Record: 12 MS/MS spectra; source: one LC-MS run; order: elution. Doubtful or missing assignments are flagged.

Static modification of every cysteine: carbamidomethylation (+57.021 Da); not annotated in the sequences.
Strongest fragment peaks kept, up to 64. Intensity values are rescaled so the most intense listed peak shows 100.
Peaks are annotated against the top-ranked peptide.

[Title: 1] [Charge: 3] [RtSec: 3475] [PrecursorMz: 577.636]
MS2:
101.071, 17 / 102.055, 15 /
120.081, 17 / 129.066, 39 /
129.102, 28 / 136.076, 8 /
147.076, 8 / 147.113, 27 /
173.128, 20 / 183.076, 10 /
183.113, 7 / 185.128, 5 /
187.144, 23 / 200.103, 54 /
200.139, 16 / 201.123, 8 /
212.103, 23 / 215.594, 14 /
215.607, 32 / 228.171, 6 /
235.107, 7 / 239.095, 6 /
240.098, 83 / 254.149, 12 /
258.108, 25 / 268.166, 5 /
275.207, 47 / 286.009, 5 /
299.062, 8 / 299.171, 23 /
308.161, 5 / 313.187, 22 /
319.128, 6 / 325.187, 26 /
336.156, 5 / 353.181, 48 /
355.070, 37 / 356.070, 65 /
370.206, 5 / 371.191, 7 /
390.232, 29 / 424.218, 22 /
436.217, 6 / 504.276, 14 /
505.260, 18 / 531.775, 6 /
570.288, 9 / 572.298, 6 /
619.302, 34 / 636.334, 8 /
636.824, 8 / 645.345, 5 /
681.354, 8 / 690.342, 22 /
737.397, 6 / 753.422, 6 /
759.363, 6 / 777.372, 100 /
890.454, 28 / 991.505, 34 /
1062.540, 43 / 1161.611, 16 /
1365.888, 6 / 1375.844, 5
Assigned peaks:
* 147.113 = y1 +K
* 275.207 = y2 +K
* 390.232 = y3 +D
* 505.260 = y4 +N[Deamidated]
* 619.302 = y5 +N
* 690.342 = y6 +A
* 777.372 = y7 +S
* 890.454 = y8 +I
* 991.505 = y9 +T
* 1062.540 = y10 +A
* 531.775 = y10^2+
* 1161.611 = y11 +V
* 645.345 = y12^2+ +Q
* 737.397 = y14^2+ +IA
* 258.108 = b2 +EQ
* 371.191 = b3 +I
* 570.288 = b5 +AQ
* 129.102 = y1-H2O
* 759.363 = y7-H2O
* 572.298 = y11-H2O^2+
* 636.334 = y12-H2O^2+
* 636.824 = y12-NH3^2+
* 240.098 = b2-H2O
* 353.181 = b3-H2O
* 424.218 = b4-H2O
* 102.055 = a1
* 173.128 = internal IS-CO
* 183.113 = internal IS-H2O
* 185.128 = internal IA
* 200.103 = internal AQ
* 201.123 = internal IS
* 299.171 = internal AQV
* 313.187 = internal QIA
* 370.206 = internal AQVA
* 101.071 = Imm-Q
Matches:
#1 EQIAQVATISANN[Deamidated]DKK (weak, 60%)
#2 EQIAQVATISAN[Deamidated]NDKK (very weak, 35%)
The peaks do not settle the modification site.
Protein match: Chaperonin GroEL (groEL, B9L698)

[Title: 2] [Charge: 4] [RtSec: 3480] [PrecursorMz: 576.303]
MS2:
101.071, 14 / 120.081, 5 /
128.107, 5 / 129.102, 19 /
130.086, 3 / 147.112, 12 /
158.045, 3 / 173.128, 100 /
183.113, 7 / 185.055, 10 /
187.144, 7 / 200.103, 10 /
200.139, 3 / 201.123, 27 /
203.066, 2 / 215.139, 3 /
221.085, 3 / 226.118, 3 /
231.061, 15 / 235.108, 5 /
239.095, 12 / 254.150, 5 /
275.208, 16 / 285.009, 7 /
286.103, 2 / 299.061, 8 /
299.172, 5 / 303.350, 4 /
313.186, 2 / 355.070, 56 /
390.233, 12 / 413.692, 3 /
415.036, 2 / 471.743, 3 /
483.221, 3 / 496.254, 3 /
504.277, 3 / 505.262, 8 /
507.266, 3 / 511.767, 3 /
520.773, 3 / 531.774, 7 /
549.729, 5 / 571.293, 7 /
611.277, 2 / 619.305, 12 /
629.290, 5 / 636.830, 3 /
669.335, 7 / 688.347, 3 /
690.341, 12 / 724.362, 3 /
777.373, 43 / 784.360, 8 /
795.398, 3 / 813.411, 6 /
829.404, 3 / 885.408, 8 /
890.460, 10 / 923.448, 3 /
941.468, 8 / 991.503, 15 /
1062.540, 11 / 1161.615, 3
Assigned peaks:
* 147.112 = y1 +K
* 275.208 = y2 +K
* 390.233 = y3 +D
* 505.262 = y4 +N[Deamidated]
* 619.305 = y5 +N
* 690.341 = y6 +A
* 777.373 = y7 +S
* 890.460 = y8 +I
* 991.503 = y9 +T
* 496.254 = y9^2+
* 1062.540 = y10 +A
* 531.774 = y10^2+
* 1161.615 = y11 +V
* 201.123 = b2 +TV
* 829.404 = b7
* 471.743 = b8^2+ +I
* 507.266 = b9^2+ +A
* 571.293 = b10^2+ +Q
* 129.102 = y1-H2O
* 130.086 = y1-NH3
* 636.830 = y12-NH3^2+
* 183.113 = b2-H2O
* 173.128 = a2
* 187.144 = internal TI-CO
* 200.103 = internal AQ
* 203.066 = internal N[Deamidated]D-CO
* 215.139 = internal TI
* 231.061 = internal N[Deamidated]D
* 299.172 = internal AQV
* 313.186 = internal QIA
* 101.071 = Imm-Q
Matches:
#1 TVENKEQIAQVATISANN[Deamidated]DKK (moderate, 80%)
#2 TVENKEQIAQVATISAN[Deamidated]NDKK (very weak, 20%)
The peaks do not settle the modification site.
Protein match: Chaperonin GroEL (groEL, B9L698)

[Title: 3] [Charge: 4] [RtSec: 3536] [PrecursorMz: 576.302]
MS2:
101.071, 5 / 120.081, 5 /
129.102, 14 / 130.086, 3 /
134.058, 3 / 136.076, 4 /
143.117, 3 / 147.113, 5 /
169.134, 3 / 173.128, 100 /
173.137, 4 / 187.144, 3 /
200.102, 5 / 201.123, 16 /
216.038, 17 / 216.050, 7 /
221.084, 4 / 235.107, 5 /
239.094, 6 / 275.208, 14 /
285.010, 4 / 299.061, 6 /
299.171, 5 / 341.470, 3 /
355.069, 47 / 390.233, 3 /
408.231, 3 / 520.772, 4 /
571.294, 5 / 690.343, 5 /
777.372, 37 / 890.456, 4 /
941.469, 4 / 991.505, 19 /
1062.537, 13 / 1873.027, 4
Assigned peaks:
* 147.113 = y1 +K
* 275.208 = y2 +K
* 390.233 = y3 +D
* 690.343 = y6 +ANN[Deamidated]
* 777.372 = y7 +S
* 890.456 = y8 +I
* 991.505 = y9 +T
* 1062.537 = y10 +A
* 201.123 = b2 +TV
* 571.294 = b10^2+
* 129.102 = y1-H2O
* 130.086 = y1-NH3
* 173.128 = a2
* 200.102 = internal AQ
* 299.171 = internal AQV
* 101.071 = Imm-Q
Matches:
#1 TVENKEQIAQVATISANN[Deamidated]DKK (weak, 60%)
#2 TVENKEQIAQVATISAN[Deamidated]NDKK (very weak, 35%)
The peaks do not settle the modification site.
Protein match: Chaperonin GroEL (groEL, B9L698)

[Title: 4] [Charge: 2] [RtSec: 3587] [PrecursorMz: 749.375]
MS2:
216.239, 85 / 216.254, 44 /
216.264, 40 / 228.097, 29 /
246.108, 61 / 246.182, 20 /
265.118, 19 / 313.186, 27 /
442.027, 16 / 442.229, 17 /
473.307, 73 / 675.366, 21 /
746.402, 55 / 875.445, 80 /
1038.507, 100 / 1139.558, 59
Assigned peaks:
* 246.182 = y2 +VK
* 473.307 = y4 +QV
* 675.366 = y6 +SN[Deamidated]
* 746.402 = y7 +A
* 875.445 = y8 +E
* 1038.507 = y9 +Y
* 1139.558 = y10 +T
* 246.108 = b3 +SGT
* 228.097 = b3-H2O
* 442.229 = b5-H2O
* 265.118 = internal TY
Matches:
#1 SGTLTYEASN[Deamidated]QVVK (strong, 95%)
Bonds covered: 8 of 13; Protein match: Succinate--CoA ligase [ADP-forming] subunit alpha (sucD, B9L5I5); Order not fixed by the main ion series: S1-T3, S9-N10, Q11-V12, V13-K14

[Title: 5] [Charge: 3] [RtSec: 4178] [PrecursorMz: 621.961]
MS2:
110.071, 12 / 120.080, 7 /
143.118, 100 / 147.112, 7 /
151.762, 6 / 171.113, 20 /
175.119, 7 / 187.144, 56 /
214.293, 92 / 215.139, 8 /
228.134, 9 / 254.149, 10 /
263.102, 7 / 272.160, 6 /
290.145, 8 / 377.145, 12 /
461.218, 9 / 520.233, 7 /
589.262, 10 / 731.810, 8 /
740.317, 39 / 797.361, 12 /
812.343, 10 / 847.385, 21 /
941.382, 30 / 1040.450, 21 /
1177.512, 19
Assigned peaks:
* 175.119 = y1 +R
* 290.145 = y2 +N[Deamidated]
* 520.233 = y4 +TE
* 812.343 = y6 +YE
* 941.382 = y7 +E
* 1040.450 = y8 +V
* 1177.512 = y9 +H
* 589.262 = y9^2+
* 740.317 = y12^2+ +NTS
* 847.385 = y14^2+ +TI
* 171.113 = b2 +GI
* 272.160 = b3 +T
* 731.810 = y12-NH3^2+
* 254.149 = b3-H2O
* 143.118 = a2
* 187.144 = internal IT-CO
* 215.139 = internal IT
* 228.134 = internal IN
* 110.071 = Imm-H
Matches:
#1 GITINTSHVEYETEN[Deamidated]R (very strong, 98%)
Bonds covered: 10 of 15; Protein match: Elongation factor Tu (tuf, B9L7I8); Order not fixed by the main ion series: G1-I2, N5-S7, Y11-E12, T13-E14

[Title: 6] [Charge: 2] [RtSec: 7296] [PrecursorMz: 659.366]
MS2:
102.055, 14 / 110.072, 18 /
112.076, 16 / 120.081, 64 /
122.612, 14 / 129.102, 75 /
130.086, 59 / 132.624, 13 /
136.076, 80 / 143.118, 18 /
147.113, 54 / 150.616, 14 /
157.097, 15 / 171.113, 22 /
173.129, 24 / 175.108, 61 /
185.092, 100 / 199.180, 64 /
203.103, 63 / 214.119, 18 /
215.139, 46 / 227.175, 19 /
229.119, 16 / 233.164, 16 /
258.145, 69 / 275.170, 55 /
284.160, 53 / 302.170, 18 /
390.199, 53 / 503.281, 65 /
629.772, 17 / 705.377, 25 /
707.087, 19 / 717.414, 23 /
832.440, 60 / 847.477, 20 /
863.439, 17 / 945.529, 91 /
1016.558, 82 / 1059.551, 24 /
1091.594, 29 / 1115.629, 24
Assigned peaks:
* 147.113 = y1 +K
* 275.170 = y2 +Q
* 390.199 = y3 +N[Deamidated]
* 503.281 = y4 +L
* 717.414 = y6 +TI
* 832.440 = y7 +D
* 945.529 = y8 +L
* 1016.558 = y9 +A
* 1115.629 = y10 +V
* 203.103 = b2 +TT
* 302.170 = b3 +V
* 129.102 = y1-H2O
* 130.086 = y1-NH3
* 258.145 = y2-NH3
* 185.092 = b2-H2O
* 284.160 = b3-H2O
* 175.108 = a2
* 143.118 = internal VA-CO
* 171.113 = internal VA
* 199.180 = internal IL-CO
* 215.139 = internal TI
* 227.175 = internal IL
* 229.119 = internal LD
Matches:
#1 TTVALDTILN[Deamidated]QK (very strong, 98%)
Bonds covered: 9 of 11; Protein match: ATP synthase subunit alpha (atpA, B9L7Y5); Order not fixed by the main ion series: T7-I8

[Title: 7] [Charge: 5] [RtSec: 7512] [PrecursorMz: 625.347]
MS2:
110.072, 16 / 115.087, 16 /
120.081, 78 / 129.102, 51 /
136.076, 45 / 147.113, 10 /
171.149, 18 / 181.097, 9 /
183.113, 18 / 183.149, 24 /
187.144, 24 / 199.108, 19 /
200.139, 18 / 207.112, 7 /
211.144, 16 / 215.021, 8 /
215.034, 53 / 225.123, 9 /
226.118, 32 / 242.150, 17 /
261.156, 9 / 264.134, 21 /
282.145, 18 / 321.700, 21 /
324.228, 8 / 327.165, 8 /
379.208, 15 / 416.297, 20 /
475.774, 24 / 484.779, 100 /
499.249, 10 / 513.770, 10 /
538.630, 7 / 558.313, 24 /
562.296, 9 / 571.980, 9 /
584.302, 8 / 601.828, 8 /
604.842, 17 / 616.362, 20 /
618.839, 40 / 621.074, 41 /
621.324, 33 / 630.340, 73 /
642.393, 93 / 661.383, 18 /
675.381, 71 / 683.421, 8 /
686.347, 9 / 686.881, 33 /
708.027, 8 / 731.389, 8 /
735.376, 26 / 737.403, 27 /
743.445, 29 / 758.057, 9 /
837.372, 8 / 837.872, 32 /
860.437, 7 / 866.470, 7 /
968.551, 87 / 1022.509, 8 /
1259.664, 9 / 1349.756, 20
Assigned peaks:
* 147.113 = y1 +K
* 416.297 = y3 +LR
* 642.393 = y5 +PE
* 321.700 = y5^2+
* 743.445 = y6 +T
* 968.551 = y8 +PQ
* 484.779 = y8^2+
* 558.313 = y9^2+ +F
* 601.828 = y10^2+ +S
* 1259.664 = y11 +G
* 630.340 = y11^2+
* 686.881 = y12^2+ +I
* 737.403 = y13^2+ +T
* 242.150 = b2 +LQ
* 379.208 = b3 +H
* 735.376 = b6 +ENL
* 513.770 = b8^2+ +KY
* 562.296 = b9^2+ +P
* 618.839 = b10^2+ +I
* 1349.756 = b11 +L
* 675.381 = b11^2+
* 129.102 = y1-H2O
* 200.139 = y3-NH3^2+
* 475.774 = y8-H2O^2+
* 225.123 = b2-NH3
* 866.470 = b15-H2O^2+
* 181.097 = internal PT-H2O
* 183.149 = internal PI-CO
* 199.108 = internal PT
* 211.144 = internal PI
* 226.118 = internal PQ
* 324.228 = internal PIL
* 327.165 = internal PQT
* 110.072 = Imm-H
* 120.081 = Imm-F
* 136.076 = Imm-Y
Matches:
#1 LQHENLKYPILPTTTIGSFPQTPELRK selected as M+1 (very strong, 99%)
Bonds covered: 17 of 26; Protein match: 5-methyltetrahydropteroyltriglutamate--homocysteine methyltransferase (metE, B9L8D5); Order not fixed by the main ion series: L1-Q2, E4-L6, K7-Y8, P12-T14, P20-Q21, P23-E24, L25-R26

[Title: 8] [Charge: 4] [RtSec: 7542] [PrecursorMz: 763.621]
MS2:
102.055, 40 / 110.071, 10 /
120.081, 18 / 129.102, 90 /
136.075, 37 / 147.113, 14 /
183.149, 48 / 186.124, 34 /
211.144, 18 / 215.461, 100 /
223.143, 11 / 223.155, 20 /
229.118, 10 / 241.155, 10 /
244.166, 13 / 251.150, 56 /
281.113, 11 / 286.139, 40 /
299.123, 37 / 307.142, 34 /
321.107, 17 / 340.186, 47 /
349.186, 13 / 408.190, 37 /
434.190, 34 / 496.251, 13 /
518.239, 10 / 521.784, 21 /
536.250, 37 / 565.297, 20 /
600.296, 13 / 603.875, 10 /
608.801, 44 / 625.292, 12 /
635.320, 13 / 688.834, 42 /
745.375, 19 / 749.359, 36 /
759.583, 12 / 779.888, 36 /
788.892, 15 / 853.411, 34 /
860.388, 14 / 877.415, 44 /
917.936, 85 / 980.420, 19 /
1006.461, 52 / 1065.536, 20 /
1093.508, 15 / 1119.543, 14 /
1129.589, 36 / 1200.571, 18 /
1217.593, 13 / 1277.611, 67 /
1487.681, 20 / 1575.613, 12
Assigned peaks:
* 147.113 = y1 +K
* 307.142 = y2 +C
* 408.190 = y3 +T
* 536.250 = y4 +Q
* 635.320 = y5 +V
* 749.359 = y6 +N
* 877.415 = y7 +Q
* 1006.461 = y8 +E
* 1119.543 = y9 +L
* 608.801 = y10^2+ +P
* 349.186 = b3 +YGK
* 688.834 = b12^2+
* 745.375 = b13^2+ +L
* 788.892 = b14^2+ +S
* 853.411 = b15^2+ +E
* 917.936 = b16^2+ +E
* 129.102 = y1-H2O
* 518.239 = y4-H2O
* 860.388 = y7-NH3
* 779.888 = b14-H2O^2+
* 183.149 = internal PL-CO
* 186.124 = internal GK
* 211.144 = internal PL
* 229.118 = internal LD
* 340.186 = internal EPL
* 102.055 = Imm-E
* 110.071 = Imm-H
* 120.081 = Imm-F
* 136.075 = Imm-Y
Matches:
#1 YGKPLFSSHMLDLSEEPLEQNVQTCK selected as M+1 (very strong, 99%)
Bonds covered: 15 of 25; Protein match: Fructose-bisphosphate aldolase (fbaA, B9L8T6); Order not fixed by the main ion series: Y1-K3, P4-D12

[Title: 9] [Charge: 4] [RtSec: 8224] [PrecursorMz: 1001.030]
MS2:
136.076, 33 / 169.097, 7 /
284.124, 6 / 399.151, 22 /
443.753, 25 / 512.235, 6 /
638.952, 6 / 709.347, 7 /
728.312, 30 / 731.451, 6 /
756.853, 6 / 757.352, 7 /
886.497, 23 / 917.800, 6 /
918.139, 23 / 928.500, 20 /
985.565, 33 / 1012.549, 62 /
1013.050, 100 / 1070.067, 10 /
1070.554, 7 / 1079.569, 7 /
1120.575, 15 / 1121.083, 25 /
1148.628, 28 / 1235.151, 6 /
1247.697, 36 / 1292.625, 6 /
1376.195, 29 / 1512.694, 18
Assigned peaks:
* 928.500 = y17^2+
* 1012.549 = y19^2+ +PA
* 1070.067 = y20^2+ +D
* 1376.195 = y26^2+
* 917.800 = y26^3+
* 886.497 = b9
* 443.753 = b9^2+
* 985.565 = b10 +V
* 1148.628 = b11 +Y
* 1247.697 = b12 +V
* 1120.575 = b22^2+
* 169.097 = b2-NH3
* 284.124 = internal PAD
* 399.151 = internal PADD
* 512.235 = internal PADDL
* 136.076 = Imm-Y
* 918.139 = y26^3+ 13C
* 1013.050 = y19^2+ 13C
* 1121.083 = b22^2+ 13C
Matches:
#1 KGSITSIQAVYVPADDLTDPAPASVFAHLDSTTVLNRK selected as M+3 (weak, 60%)

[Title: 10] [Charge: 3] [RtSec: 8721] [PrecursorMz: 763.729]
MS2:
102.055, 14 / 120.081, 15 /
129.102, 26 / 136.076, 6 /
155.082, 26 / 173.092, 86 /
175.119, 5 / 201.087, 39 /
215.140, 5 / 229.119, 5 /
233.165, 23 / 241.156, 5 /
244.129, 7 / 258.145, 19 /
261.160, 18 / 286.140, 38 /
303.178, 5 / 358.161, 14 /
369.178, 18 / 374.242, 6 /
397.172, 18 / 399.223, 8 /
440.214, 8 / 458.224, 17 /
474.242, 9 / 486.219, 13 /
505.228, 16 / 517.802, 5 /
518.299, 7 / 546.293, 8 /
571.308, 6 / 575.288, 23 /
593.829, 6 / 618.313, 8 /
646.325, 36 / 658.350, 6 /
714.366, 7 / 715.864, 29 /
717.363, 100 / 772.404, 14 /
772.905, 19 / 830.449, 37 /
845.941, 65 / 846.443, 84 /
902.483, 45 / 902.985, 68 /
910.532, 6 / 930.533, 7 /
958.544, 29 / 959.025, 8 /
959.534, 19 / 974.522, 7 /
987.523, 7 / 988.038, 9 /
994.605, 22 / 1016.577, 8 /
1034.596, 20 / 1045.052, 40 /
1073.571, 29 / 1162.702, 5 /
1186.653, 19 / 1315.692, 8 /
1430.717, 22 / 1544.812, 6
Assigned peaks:
* 175.119 = y1 +R
* 303.178 = y2 +Q
* 474.242 = y4 +GN
* 575.288 = y5 +T
* 646.325 = y6 +A
* 717.363 = y7 +A
* 830.449 = y8 +I
* 958.544 = y9 +K
* 1073.571 = y10 +D
* 1186.653 = y11 +I
* 593.829 = y11^2+
* 1315.692 = y12 +E
* 658.350 = y12^2+
* 1430.717 = y13 +D
* 715.864 = y13^2+
* 772.404 = y14^2+ +I
* 845.941 = y15^2+ +F
* 902.483 = y16^2+ +I
* 959.025 = y17^2+ +I
* 987.523 = y18^2+ +G
* 1045.052 = y19^2+ +N[Deamidated]
* 201.087 = b2 +AE
* 486.219 = b5 +N[Deamidated]GI
* 173.092 = a2
* 458.224 = a5
* 229.119 = internal ID
* 233.165 = internal IF-CO
* 244.129 = internal DK
* 261.160 = internal IF
* 286.140 = internal N[Deamidated]GI
* 358.161 = internal IDE
* 374.242 = internal IIF
* 399.223 = internal N[Deamidated]GII
* 505.228 = internal FIDE
* 102.055 = Imm-E
* 120.081 = Imm-F
* 772.905 = y14^2+ 13C
* 846.443 = y15^2+ 13C
* 902.985 = y16^2+ 13C
Matches:
#1 AEN[Deamidated]GIIFIDEIDKIAATGNQR (strong, 90%)
Bonds covered: 18 of 20; Protein match: Heat shock protein HslVU, ATPase subunit HslU (hslU, B9L5M3); Order not fixed by the main ion series: A1-E2, G18-N19

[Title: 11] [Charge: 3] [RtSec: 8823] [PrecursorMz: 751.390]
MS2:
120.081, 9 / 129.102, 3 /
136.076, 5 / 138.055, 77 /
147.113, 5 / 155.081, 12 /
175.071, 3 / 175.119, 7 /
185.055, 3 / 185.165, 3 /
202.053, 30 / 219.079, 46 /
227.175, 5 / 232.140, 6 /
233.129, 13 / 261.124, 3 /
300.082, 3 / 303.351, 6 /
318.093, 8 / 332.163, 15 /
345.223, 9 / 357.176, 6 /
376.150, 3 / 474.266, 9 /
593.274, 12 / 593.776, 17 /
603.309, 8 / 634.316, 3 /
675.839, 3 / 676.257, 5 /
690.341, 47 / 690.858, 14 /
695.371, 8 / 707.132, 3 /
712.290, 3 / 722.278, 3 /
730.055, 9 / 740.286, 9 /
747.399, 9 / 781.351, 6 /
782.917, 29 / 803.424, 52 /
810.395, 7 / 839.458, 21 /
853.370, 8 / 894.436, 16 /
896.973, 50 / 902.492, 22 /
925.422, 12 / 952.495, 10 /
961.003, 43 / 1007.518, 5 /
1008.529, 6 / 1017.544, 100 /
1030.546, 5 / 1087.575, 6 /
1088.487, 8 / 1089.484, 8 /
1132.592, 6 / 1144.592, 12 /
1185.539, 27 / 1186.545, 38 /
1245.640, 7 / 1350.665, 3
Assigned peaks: nothing assigned
Matches: unassigned

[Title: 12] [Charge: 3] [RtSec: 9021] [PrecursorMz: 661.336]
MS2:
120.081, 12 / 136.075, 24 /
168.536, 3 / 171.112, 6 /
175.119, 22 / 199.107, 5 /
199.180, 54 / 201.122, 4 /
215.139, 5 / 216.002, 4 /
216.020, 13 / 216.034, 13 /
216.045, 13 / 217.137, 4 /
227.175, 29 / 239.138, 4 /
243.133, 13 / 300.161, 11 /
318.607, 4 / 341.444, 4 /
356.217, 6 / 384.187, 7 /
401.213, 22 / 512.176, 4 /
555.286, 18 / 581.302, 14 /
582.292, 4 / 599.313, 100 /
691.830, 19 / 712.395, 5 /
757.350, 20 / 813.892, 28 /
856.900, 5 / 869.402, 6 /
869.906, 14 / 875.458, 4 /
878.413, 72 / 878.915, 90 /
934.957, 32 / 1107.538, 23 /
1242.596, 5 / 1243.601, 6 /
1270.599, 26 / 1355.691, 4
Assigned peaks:
* 175.119 = y1 +R
* 401.213 = y3 +PE
* 599.313 = y5 +PT
* 300.161 = y5^2+
* 712.395 = y6 +I
* 875.458 = y7 +Y
* 691.830 = y12^2+
* 757.350 = y13^2+ +M
* 813.892 = y14^2+ +L
* 878.413 = y15^2+ +E
* 934.957 = y16^2+ +L
* 227.175 = b2 +IL
* 356.217 = b3 +E
* 1107.538 = b10
* 1270.599 = b11 +Y
* 384.187 = y3-NH3
* 581.302 = y5-H2O
* 582.292 = y5-NH3
* 869.402 = y15-H2O^2+
* 869.906 = y15-NH3^2+
* 199.180 = a2
* 1242.596 = a11
* 171.112 = internal AV
* 199.107 = internal PT
* 215.139 = internal LE-CO
* 243.133 = internal LE
* 136.075 = Imm-Y
* 878.915 = y15^2+ 13C
* 1243.601 = a11 13C
Matches:
#1 ILELMAAVDEYIPTPER with a sodium ion in place of a proton (+21.982 Da); the site is not settled (strong, 90%)
Protein match: Elongation factor Tu (tuf, B9L7I8)

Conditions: Derived from Nautilia sp. PV-1. The sample: strain: PV-1; material: cells; genome: NZ_CP026530. Protease: trypsin. Spectrometer: Q Exactive HF.